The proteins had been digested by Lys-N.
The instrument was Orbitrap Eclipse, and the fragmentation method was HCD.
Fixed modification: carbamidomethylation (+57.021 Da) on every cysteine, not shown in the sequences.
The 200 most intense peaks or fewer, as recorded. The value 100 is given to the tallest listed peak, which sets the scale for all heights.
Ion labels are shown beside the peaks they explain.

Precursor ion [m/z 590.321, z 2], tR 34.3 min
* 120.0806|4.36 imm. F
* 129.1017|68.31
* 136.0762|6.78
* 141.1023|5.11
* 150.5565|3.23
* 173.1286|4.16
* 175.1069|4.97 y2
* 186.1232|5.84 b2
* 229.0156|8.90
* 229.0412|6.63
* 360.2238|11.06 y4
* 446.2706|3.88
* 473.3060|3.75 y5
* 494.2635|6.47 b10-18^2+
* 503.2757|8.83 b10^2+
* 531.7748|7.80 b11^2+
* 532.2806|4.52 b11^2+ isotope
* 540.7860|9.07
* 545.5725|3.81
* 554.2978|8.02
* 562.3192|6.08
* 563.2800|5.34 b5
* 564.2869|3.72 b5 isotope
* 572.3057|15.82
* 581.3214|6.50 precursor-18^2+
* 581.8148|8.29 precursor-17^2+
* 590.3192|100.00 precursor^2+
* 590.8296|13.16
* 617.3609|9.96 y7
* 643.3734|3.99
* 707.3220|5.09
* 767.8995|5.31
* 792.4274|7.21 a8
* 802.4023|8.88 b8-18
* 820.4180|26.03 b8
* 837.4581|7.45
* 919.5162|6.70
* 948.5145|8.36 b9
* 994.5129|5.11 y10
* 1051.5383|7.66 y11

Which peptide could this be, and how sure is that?
KGTFESGLKGGV [confident]

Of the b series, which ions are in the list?
b2, b5, b8, b9, b10 and b11.

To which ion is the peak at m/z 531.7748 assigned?
The peak at m/z 531.7748 is b11^2+: the first 11 residues (KGTFESGLKGG), charge 2+.